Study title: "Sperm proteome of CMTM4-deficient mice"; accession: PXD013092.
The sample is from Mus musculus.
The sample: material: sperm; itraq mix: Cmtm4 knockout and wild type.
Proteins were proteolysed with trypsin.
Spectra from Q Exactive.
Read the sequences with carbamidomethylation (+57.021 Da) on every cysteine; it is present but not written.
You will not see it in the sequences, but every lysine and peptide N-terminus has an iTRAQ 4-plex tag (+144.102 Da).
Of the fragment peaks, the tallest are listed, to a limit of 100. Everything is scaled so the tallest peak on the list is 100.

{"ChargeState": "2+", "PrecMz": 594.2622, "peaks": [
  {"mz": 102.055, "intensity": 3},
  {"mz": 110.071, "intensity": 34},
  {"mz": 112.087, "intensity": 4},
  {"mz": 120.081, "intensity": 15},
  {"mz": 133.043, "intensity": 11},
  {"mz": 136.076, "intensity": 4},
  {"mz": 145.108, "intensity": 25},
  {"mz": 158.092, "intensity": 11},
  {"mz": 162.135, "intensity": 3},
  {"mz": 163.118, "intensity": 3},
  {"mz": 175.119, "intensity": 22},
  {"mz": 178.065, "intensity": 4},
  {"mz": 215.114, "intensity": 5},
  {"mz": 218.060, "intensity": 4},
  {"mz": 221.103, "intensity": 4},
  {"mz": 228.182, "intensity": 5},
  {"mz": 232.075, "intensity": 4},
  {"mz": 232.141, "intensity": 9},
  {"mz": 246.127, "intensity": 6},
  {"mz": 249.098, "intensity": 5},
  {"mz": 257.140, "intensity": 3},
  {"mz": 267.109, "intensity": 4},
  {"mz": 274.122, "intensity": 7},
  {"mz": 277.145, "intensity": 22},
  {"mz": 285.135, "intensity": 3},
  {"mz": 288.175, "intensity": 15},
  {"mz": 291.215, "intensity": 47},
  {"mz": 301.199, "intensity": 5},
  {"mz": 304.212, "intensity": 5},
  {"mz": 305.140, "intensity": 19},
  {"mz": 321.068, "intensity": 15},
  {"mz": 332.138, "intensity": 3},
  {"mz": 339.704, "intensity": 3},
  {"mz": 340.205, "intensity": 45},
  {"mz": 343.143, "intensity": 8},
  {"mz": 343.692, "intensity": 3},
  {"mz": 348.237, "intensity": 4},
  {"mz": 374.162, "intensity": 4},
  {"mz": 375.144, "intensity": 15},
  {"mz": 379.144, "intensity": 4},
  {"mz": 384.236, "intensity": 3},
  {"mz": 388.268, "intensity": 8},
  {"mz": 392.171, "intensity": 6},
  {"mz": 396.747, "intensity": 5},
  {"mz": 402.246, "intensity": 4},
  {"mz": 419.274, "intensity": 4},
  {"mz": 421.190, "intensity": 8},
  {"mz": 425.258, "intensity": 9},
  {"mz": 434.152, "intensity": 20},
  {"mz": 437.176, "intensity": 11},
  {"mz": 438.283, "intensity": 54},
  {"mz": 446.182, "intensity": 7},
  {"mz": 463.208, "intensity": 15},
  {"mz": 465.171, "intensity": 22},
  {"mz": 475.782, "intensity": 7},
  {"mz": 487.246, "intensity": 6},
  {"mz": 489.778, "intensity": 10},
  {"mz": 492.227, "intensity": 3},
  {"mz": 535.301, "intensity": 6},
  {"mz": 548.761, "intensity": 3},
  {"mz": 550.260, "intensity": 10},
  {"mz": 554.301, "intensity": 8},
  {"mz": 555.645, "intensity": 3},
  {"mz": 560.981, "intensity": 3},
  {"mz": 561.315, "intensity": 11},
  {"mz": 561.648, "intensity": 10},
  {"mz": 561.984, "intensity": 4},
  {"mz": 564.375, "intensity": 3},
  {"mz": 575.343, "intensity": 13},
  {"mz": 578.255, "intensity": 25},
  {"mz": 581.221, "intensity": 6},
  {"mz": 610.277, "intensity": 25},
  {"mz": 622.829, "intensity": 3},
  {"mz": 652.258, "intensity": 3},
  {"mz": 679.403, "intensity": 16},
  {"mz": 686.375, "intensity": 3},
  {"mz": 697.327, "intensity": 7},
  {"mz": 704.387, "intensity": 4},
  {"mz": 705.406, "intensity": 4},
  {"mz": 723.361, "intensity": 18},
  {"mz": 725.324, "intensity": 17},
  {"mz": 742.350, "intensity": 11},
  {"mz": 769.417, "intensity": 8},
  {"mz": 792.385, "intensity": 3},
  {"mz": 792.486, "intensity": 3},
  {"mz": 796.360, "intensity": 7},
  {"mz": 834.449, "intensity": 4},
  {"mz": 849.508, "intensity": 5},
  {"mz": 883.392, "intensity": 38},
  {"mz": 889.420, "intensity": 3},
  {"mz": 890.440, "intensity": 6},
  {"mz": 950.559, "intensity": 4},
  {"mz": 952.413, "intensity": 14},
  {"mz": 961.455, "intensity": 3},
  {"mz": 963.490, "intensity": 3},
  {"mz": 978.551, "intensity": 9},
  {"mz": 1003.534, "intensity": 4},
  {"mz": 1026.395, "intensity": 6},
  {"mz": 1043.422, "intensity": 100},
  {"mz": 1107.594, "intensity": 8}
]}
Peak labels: [(883.39, "y(7)"), (610.28, "y(5)"), (578.26, "b(3)"), (145.11, "intact tag"), (465.17, "b(2)"), (175.12, "y(1)"), (277.15, "a(1)"), (305.14, "b(1)"), (723.36, "y(6)"), (725.32, "b(4)"), (120.08, "imm(F)"), (375.14, "y(3)-17"), (463.21, "y(4)"), (158.09, "y(1)-17"), (133.04, "imm(C(cam))"), (437.18, "a(2)"), (550.26, "a(3)"), (232.14, "y(2)"), (421.19, "CLF internal"), (796.36, "b(5)"), (697.33, "a(4)"), (446.18, "y(4)-17"), (392.17, "y(3)"), (215.11, "y(2)-17"), (379.14, "FAC internal"), (374.16, "y(3)-18"), (112.09, "imm(R-17)"), (492.23, "CLFA internal")]
Candidates, best first: {"CCLFACGR": "99%"}
Monoisotopic mass: 1186.5167 Da
Cleavages seen: 7 of 7
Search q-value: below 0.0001
Residues whose order the peaks leave open: none